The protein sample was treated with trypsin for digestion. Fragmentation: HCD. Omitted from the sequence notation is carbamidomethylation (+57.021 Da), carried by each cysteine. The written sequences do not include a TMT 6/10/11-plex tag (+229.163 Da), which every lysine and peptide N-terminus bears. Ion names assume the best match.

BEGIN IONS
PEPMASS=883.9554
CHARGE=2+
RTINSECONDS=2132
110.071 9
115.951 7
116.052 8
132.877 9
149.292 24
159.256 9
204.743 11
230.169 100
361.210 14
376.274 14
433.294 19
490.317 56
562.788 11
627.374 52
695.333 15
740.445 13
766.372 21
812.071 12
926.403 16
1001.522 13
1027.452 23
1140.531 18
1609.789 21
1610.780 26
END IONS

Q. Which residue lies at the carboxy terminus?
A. K (lysine).

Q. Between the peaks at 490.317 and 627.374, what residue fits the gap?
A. Difference 137.057, in line with histidine (H) (residue mass 137.059).

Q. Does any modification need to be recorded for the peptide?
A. Negative.

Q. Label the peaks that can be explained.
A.
whole tag 230.169
y3 490.317
y4 627.374
b7 1027.452
b5 766.372
y2 433.294
b8 1140.531
b6 926.403
b4 695.333
b1 361.210
y1 376.274
imm. H 110.071

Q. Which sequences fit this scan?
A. MGYNACTLHGGK [0.99]

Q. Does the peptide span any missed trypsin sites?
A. No missed cleavages.